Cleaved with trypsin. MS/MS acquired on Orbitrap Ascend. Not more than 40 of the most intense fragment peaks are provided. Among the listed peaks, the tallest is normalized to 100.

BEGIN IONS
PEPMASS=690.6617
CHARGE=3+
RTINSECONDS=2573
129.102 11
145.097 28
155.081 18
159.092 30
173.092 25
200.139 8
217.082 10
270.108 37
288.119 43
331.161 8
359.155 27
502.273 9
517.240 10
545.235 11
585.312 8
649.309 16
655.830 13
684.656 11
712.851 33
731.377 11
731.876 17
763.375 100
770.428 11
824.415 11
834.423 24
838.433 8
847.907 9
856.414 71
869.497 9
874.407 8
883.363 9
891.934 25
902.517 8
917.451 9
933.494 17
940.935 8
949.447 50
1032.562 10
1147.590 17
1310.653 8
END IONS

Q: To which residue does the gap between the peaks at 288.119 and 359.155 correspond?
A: The gap is 71.036, which matches alanine (A), residue mass 71.037.

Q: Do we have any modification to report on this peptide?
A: Yes: carbamidomethylation on K12 and oxidation on M13.

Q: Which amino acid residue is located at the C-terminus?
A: Arginine [R].

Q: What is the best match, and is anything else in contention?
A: ATDAWTNYDVVK[Carbamidomethyl]M[Oxidation]NVNR (strong, 90%)

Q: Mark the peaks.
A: a2 at 145.10, b2-18 at 155.08, immonium W at 159.09, b2 at 173.09, internal TD at 217.08, b3-18 at 270.11, b3 at 288.12, a4 at 331.16, b4 at 359.16, y4 at 502.27, a5 at 517.24, b5 at 545.24, y5-64 at 585.31, y5 at 649.31, y10^2+ at 655.83, prec-18^3+ at 684.66, y11^2+ at 712.85, y12-64^2+ at 731.38, y12-64^2+ isotope at 731.88, y12^2+ at 763.38, y6-64 at 770.43, y13-64^2+ at 824.42, y6 at 834.42, y13-17^2+ at 847.91, y13^2+ at 856.41, y7-64 at 869.50, y14^2+ at 891.93, y15-64^2+ at 917.45, y7 at 933.49, y15-17^2+ at 940.94, y15^2+ at 949.45, y8 at 1032.56, y9 at 1147.59, y10 at 1310.65

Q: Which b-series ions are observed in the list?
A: b2, b3, b4 and b5.

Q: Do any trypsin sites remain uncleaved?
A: No.

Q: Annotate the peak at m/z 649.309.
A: The peak at m/z 649.309 belongs to y5, i.e. the last 5 residues (MNVNR), charge 1+.

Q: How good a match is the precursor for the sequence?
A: The error is -0.2 ppm, given a calculated m/z of 690.6618.